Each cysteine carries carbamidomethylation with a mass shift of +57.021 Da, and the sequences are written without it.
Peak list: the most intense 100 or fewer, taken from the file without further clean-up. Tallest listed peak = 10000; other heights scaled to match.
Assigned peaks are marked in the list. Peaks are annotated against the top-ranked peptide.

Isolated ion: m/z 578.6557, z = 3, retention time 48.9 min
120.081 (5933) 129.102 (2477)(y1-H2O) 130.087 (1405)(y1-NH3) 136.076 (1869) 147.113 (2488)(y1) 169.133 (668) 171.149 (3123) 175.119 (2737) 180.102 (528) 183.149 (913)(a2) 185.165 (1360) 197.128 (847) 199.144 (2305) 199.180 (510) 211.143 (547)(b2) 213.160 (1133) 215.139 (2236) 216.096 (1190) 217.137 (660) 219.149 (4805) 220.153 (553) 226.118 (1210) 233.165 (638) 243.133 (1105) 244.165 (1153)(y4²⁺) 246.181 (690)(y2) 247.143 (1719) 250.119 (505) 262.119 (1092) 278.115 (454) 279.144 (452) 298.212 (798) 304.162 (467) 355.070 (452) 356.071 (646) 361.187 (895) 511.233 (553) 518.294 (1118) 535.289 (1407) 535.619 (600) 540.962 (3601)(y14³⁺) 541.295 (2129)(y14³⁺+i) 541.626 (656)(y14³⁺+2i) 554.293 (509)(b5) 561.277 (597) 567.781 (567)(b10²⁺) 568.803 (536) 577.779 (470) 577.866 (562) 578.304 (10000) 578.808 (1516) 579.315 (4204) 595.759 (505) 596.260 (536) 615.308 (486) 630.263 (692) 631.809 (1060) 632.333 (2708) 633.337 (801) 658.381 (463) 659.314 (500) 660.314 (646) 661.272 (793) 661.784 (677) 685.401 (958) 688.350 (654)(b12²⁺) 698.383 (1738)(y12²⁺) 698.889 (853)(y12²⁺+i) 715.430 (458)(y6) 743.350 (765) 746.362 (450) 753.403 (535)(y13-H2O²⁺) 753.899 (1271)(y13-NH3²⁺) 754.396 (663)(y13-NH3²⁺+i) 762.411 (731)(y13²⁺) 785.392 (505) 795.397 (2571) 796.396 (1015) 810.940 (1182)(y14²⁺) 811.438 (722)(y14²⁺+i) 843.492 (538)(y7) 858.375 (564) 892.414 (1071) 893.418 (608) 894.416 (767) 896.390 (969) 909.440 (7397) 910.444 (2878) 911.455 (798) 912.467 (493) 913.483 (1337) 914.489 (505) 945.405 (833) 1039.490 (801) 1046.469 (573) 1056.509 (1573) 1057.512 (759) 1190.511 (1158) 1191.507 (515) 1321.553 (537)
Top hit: LPQSQLSHQDLQLVK - firm
Formula: C76H128N22O24 | Share of listed intensity explained: 20% | Backbone bonds with an ion: 11 of 14 | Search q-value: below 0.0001 | Protein: Ribosomal protein S6 kinase alpha-1 (Rps6ka1, P18653) | Position in protein: 670-684 | Species: Mus musculus | Measured neutral mass: 1732.945 Da
Likely co-fragmented peptide: VFNYNTLER, 2+, precursor 578.29. Ions: 175.119 [y1], 247.143 [b2], 304.162 [y2], 361.187 [b3], 518.294 [y4], 632.333 [y5], 795.397 [y6], 909.440 [y7], 1056.509 [y8]

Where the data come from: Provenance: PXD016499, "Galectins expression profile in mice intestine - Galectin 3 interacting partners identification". The biological material was derived from Mus musculus. Recorded for this sample: strain: C57BL/6; material: jejunum enterocytes. Protein digestion was performed with trypsin. Fragmentation mode: HCD.